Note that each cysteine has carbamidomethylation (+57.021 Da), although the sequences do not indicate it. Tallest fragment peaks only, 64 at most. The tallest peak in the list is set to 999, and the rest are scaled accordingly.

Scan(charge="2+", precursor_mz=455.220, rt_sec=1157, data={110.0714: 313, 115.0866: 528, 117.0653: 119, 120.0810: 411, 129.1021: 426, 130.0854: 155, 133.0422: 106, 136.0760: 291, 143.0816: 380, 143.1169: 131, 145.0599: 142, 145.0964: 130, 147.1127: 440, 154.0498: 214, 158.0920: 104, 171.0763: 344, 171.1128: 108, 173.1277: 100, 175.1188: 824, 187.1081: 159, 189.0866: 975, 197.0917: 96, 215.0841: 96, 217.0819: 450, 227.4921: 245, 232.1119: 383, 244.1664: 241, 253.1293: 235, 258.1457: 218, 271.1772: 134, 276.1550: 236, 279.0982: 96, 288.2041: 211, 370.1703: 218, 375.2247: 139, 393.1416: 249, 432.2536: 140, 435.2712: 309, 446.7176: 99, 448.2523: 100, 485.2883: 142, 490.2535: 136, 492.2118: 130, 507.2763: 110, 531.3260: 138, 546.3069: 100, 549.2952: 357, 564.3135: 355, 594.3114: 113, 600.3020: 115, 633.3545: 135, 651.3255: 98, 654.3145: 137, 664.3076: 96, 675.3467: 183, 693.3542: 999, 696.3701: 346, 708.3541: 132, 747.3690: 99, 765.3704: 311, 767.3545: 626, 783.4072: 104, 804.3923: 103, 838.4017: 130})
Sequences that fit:
- SEEEFIR, probability 0.99
Molecular formula: C39H60N10O15; Bonds covered: 5 of 6; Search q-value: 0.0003; Neutral mass: 908.425 Da; Stretches of unproven order: S1-E2
Peak identities: 693.3542 (y5); 189.0866 (a2); 175.1188 (y1); 217.0819 (b2); 120.0810 (F immonium); 564.3135 (y4); 435.2712 (y3); 288.2041 (y2); 675.3467 (y5-H2O); 271.1772 (y2-NH3); 158.0920 (y1-NH3); 804.3923 (y6-H2O); 546.3069 (y4-H2O)

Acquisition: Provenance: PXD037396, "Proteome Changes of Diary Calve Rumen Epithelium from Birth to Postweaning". Derived from Bos taurus. Proteolytic enzyme: trypsin. For these measurements the instrument was Q Exactive HF and fragmentation was done by HCD.